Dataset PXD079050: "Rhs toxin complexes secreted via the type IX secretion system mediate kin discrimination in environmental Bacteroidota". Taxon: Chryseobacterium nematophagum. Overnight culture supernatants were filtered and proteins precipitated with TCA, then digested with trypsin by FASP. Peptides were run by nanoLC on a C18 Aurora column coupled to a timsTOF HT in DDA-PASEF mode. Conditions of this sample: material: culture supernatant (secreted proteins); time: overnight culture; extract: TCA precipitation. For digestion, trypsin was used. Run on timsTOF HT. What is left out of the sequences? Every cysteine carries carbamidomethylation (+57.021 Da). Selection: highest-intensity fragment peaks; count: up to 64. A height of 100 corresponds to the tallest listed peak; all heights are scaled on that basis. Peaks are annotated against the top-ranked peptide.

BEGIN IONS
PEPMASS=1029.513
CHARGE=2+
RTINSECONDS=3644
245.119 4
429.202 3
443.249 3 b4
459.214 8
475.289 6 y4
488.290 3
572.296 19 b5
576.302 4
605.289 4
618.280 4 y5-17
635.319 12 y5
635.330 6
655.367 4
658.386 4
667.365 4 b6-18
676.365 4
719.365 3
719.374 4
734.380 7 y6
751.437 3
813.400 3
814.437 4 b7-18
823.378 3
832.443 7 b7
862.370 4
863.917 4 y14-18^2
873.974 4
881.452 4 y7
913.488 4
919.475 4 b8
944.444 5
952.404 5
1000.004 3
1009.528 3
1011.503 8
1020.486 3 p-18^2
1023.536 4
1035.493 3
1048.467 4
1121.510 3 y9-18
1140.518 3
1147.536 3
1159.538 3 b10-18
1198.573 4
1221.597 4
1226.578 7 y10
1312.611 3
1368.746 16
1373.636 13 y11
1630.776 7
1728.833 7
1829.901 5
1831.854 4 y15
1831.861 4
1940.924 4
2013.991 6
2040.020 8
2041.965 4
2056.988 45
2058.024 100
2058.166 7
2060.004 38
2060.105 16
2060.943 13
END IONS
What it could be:
  LISEEIFSEEFVCNLTK: firm
PTMs: only the fixed ones; Molecular formula: C92H144N20O31S; Explained intensity: 21%; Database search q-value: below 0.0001; Source protein: DUF3109 family protein (D1631_06495, A0A3M7TDM1); Organism: Chryseobacterium nematophagum; Observed mass: 2057.011 Da